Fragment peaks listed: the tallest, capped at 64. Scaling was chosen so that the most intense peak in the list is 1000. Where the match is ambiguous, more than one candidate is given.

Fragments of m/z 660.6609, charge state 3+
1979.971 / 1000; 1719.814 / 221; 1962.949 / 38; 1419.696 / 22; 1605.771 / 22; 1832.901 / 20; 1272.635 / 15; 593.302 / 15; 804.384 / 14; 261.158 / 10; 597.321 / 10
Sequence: FINWFSHHLSNFQFR
Confidence: 99%
PTMs: none
Chemical formula: C96H126N26O21
Precursor error: +0.9 ppm
Matched intensity: 96%
Backbone bonds with an ion: 7 of 14
Organism: Mus musculus
Measured neutral mass: 1978.961 Da
Fragment ions:
597.32	y4
593.30	y9^2
1272.64	y10
1419.70	y11
1605.77	y12
1719.81	y13
1832.90	y14
261.16	b2
1979.97	parent

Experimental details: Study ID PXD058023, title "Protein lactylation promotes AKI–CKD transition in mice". Source organism: Mus musculus. Experimental condition: material: kidney. Proteolysis was carried out with trypsin. The mass spectrometer used for acquisition was timsTOF Pro. The peak lists were processed by MaxQuant, which moves fragments of known charge to their 1+ m/z.